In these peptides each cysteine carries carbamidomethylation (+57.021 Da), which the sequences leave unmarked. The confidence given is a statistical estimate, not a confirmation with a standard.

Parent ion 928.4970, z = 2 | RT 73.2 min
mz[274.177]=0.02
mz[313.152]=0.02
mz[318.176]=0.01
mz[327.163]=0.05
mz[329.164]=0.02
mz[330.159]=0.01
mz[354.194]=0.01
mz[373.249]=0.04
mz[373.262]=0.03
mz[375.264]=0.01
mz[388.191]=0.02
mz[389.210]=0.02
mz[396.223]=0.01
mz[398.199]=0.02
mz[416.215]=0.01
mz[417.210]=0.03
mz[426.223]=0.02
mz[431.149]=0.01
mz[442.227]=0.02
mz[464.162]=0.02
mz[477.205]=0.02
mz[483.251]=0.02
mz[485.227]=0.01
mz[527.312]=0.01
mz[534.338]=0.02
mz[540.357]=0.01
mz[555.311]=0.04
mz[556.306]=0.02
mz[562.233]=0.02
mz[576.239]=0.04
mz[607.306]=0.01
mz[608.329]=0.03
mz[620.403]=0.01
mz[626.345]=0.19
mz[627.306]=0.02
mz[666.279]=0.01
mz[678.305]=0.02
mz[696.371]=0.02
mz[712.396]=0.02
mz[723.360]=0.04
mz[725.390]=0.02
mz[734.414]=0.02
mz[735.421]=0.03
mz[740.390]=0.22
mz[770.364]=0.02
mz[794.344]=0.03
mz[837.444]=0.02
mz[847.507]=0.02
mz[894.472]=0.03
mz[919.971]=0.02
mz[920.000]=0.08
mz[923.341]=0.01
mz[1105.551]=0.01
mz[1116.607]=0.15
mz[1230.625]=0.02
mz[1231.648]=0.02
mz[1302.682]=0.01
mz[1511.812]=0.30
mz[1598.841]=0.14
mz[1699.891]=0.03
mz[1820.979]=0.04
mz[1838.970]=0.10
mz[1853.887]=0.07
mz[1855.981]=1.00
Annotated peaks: 327.163 is b4-H2O; 373.249 is y3; 396.223 is int(PLAN); 442.227 is b5; 527.312 is a6; 555.311 is b6; 607.306 is y11-NH3²⁺; 608.329 is b7-H2O; 626.345 is b7; 712.396 is a8; 723.360 is b8-NH3; 734.414 is y6; 740.390 is b8; 837.444 is b9; 847.507 is y7; 894.472 is b10; 919.971 is precursor-NH3²⁺; 1105.551 is b12-NH3; 1116.607 is y10; 1230.625 is y11; 1511.812 is y14; 1598.841 is y15; 1699.891 is y16; 1855.981 is precursor
Suggested sequence: GVTSPLANPGDIDFVVVR
Assignment confidence: confident
Chemical formula: C83H134N22O26
Precursor error: -2.4 ppm
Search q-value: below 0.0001
Precursor neutral mass: 1854.979 Da
Order taken from the database: G1-V2, D13-V15, V16-R18

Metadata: Digested with trypsin.